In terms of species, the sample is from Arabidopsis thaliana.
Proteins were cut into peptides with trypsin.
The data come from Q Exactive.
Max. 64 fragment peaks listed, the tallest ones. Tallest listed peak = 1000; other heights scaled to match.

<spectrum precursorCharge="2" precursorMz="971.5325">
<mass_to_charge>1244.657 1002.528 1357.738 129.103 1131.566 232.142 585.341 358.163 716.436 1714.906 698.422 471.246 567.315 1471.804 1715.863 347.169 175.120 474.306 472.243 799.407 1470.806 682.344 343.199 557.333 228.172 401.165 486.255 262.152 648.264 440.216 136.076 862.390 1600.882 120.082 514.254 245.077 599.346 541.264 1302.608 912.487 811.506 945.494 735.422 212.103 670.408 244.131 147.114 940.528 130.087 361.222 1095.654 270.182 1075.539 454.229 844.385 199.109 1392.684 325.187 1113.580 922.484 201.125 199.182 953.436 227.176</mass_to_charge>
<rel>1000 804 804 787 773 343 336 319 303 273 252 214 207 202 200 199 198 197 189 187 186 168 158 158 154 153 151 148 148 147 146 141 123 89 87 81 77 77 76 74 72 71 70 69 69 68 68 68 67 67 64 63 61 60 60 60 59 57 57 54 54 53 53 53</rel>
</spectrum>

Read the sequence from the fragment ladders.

For precursor m/z 971.5325 and charge 2+: neutral mass 1941.050 Da.

y ions: C-terminus first, starting mass water plus a proton (19.018):
y1 175.120: +156.102 = R
y2 262.152: +87.032 = S
y3 361.222: +99.070 = V
y4 474.306: +113.084 = L/I
y6 716.436: +242.130 = a gap that could be E + L/I, or K + N
y8 945.494: +229.058 = a gap that could be D + N
y9 1002.528: +57.034 = G
y10 1131.566: +129.038 = E
y11 1244.657: +113.091 = L/I
y12 1357.738: +113.081 = L/I
y? 1714.906: +357.168 = an unresolved gap
Final y -> MH+: 227.15 = a gap that could be A + R, or K + V

From a start of one proton (1.007), the b ions read from the N-terminal end:
b2 228.172: +227.165 = a gap that could be K + V
b3 343.199: +115.027 = D
b4 472.243: +129.044 = E
b? 811.506: +339.263 = an unresolved gap

From b 472.243, y 1357.738 and the neutral mass: 113.08 = L/I

The steps fix [227.165 Da]DELLLEG[229.058 Da][242.130 Da]LVSR, where a mass stands for residues that they leave open. L is written for L/I.

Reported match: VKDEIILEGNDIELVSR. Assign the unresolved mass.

The gap of 227.165 is VK, calculated 227.163.
The gap of 229.058 is ND, calculated 229.070.
The gap of 242.130 is IE, calculated 242.127.
The peptide's calculated mass is 1941.042 Da.

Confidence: confident
Fragment ions: 175.120 = y1 | 262.152 = y2 | 361.222 = y3 | 474.306 = y4 | 716.436 = y6 | 945.494 = y8 | 1002.528 = y9 | 1131.566 = y10 | 1244.657 = y11 | 1357.738 = y12 | 1714.906 = y15 | 228.172 = b2 | 343.199 = b3 | 472.243 = b4 | 811.506 = b7 | 585.341 = y5-H2O | 325.187 = b3-H2O | 454.229 = b4-H2O | 567.315 = b5-H2O | 199.182 = int. II-CO | 227.176 = int. II | 244.131 = int. KD | 245.077 = int. DE | 358.163 = int. DEI | 471.246 = int. DEII | 486.255 = int. KDEI